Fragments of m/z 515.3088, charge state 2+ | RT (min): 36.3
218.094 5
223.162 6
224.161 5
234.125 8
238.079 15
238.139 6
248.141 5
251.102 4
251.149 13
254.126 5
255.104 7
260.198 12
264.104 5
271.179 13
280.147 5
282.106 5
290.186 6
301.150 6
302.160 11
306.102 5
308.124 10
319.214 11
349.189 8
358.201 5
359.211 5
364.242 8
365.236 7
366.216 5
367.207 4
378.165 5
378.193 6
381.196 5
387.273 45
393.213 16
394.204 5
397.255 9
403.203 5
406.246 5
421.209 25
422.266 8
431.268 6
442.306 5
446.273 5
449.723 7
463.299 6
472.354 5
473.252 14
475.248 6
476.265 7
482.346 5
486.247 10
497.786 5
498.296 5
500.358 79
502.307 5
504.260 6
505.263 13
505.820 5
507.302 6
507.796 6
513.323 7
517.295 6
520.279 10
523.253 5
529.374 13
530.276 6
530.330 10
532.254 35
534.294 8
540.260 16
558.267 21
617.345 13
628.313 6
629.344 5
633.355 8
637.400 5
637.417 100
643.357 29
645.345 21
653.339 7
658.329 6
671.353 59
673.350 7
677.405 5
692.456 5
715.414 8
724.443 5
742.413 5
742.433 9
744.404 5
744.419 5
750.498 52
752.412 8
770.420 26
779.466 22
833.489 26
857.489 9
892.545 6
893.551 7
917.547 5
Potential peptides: {"HLSYGLVLK": "almost certain, 99%"}
PTMs: none
Bonds covered: 6 of 8
Measured neutral mass: 1028.603 Da
Order not shown by the fragments: S3-Y4, L8-K9
Matched peaks: 251.149: b2+, 260.198: y2+, 472.354: y4+, 529.374: y5+, 530.276: a5+, 540.260: b5-H2O+, 558.267: b5+, 643.357: a6+, 653.339: b6-H2O+, 671.353: b6+, 752.412: b7-H2O+, 770.420: b7+, 779.466: y7+, 892.545: y8+, 893.551: y8+ isotope

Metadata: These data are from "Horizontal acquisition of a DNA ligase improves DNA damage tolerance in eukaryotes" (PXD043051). Species of origin: Adineta vaga. Sample conditions: material: whole animal soluble protein extract. Enzyme: trypsin. The instrument in this experiment was timsTOF Pro.